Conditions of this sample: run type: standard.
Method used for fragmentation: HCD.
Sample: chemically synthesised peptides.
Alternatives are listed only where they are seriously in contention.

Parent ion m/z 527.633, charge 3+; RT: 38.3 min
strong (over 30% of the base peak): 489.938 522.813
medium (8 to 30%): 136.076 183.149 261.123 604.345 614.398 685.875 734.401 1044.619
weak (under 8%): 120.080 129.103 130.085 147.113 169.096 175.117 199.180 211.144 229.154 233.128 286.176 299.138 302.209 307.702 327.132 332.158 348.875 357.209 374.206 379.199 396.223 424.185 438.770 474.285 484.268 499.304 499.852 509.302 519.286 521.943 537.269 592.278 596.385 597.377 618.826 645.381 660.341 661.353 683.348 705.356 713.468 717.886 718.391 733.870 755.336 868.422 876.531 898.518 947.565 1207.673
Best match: LPYYPAYVPRTLK 99%
Modifications: none
Elemental formula: C78H117N17O18
Theoretical neutral mass: 1579.8762 Da
Share of listed intensity explained: 89%
Bonds covered: 10 of 12
Stretches of unproven order: P9-T11
Ion assignments: 129.103 [y1-18]; 130.085 [y1-17]; 136.076 [imm. Y]; 147.113 [y1]; 169.096 [PA internal]; 183.149 [a2]; 211.144 [b2]; 233.128 [PY-28 internal]; 261.123 [PY internal]; 299.138 [YY-28 internal]; 307.702 [y5(2+)]; 327.132 [YY internal]; 332.158 [YPA internal]; 374.206 [b3]; 424.185 [PYY internal]; 438.770 [y7(2+)]; 474.285 [y8(2+)]; 489.938 [y12(3+)]; 522.813 [y9(2+)]; 537.269 [b4]; 592.278 [PYYPA internal]; 596.385 [y5-18]; 597.377 [y5-17]; 604.345 [y10(2+)]; 614.398 [y5]; 661.353 [b11(2+)]; 685.875 [y11(2+)]; 705.356 [b6]; 713.468 [y6]; 717.886 [b12(2+)]; 718.391 [b12(2+) M+1]; 734.401 [y12(2+)]; 755.336 [PYYPAY internal]; 868.422 [b7]; 876.531 [y7]; 947.565 [y8]; 1044.619 [y9]; 1207.673 [y10]